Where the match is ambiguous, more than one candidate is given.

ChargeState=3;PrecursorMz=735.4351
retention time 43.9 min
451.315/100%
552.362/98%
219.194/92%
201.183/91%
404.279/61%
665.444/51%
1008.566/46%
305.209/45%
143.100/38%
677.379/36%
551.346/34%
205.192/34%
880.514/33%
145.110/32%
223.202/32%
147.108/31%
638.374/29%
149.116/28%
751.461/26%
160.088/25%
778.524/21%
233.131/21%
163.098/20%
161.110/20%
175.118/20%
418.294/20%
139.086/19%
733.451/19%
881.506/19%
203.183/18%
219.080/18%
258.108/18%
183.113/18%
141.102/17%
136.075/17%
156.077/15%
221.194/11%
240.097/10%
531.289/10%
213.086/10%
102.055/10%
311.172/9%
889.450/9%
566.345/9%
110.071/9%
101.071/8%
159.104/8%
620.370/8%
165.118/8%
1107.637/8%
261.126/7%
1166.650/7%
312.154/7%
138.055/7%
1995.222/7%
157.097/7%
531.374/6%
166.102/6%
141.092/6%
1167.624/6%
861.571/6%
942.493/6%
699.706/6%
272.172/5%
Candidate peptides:
1. [iTRAQ8plex]-VFSIEQVTAM[Oxidation]LLTK[iTRAQ8plex] | 0.99
PTMs: an iTRAQ 8-plex tag on the N-terminus, oxidation on M10 and an iTRAQ 8-plex tag on K14 | Formula: C86[13C]14H170N22[15N]2O28S | Cleavages seen: 11 of 13 | Protein: Heat shock protein 4b (A0A3Q1GC59) | Observed mass: 2203.283 Da | Stretches of unproven order: T8-M10
Assignments: 101.071 [imm(Q)], 102.055 [imm(E)], 305.209 [cleaved tag], 404.279 [b1], 451.315 [y1], 551.346 [b2], 552.362 [y2], 620.370 [b3-H2O], 638.374 [b3], 665.444 [y3], 733.451 [b4-H2O], 751.461 [b4], 778.524 [y4], 861.571 [y5-CH4SO], 880.514 [b5], 1008.566 [b6], 1107.637 [b7]

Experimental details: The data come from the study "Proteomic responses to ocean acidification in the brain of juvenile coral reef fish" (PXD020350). Species: Acanthochromis polyacanthus. Experimental condition: material: whole brain; time: juvenile, 5 weeks old; extract: protein, tryptic peptides, SCX fractionated; mixed channels: control and elevated CO2 (short-term, long-term, inter-generational) for sensitive and tolerant parental phenotypes. Proteins were digested with trypsin. Mass spectrometer used: Q Exactive HF.